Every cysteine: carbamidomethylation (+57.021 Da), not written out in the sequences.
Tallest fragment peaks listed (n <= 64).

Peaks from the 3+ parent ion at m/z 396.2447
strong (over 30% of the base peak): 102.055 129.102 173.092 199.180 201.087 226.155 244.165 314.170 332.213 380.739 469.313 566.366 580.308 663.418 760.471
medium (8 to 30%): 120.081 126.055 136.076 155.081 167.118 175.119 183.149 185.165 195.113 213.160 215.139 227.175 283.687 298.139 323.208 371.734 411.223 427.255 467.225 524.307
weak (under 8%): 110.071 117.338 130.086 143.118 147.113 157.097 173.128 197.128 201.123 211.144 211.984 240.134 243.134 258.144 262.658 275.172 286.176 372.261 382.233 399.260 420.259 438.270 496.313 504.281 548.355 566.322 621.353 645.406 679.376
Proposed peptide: AEIIPPPPKPK
Conf.: firm
Modifications: none | Elemental formula: C57H95N13O14 | Monoisotopic mass: 1185.7121 Da | Share of listed intensity explained: 74% | Bond coverage: 9 of 10 | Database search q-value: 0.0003
Ions assigned:
- 102.055: imm(E)
- 129.102: y1-H2O+
- 130.086: y1-NH3+
- 147.113: y1+
- 167.118: internal PP-CO
- 173.092: a2+
- 183.149: internal IP-CO
- 195.113: internal PP
- 199.180: internal II-CO
- 201.087: b2+
- 211.144: internal IP
- 215.139: internal EI-CO
- 226.155: y2-H2O+
- 227.175: internal II
- 243.134: internal EI
- 244.165: y2+
- 275.172: y5-NH3++
- 283.687: y5++
- 286.176: a3+
- 314.170: b3+
- 323.208: internal PPK
- 332.213: y6++
- 372.261: y3+
- 380.739: y7++
- 399.260: a4+
- 420.259: internal PPPK
- 427.255: b4+
- 469.313: y4+
- 496.313: a5+
- 524.307: b5+
- 566.366: y5+
- 663.418: y6+
- 760.471: y7+

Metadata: Sample: Sus scrofa domesticus. Sample details: material: cerebellar synaptosome AMPA receptor complexes; treatment: GluA4 nanobody (Nb74) pull-down. Proteins were cut into peptides with trypsin. Note that the data were acquired on Q Exactive Plus with HCD fragmentation.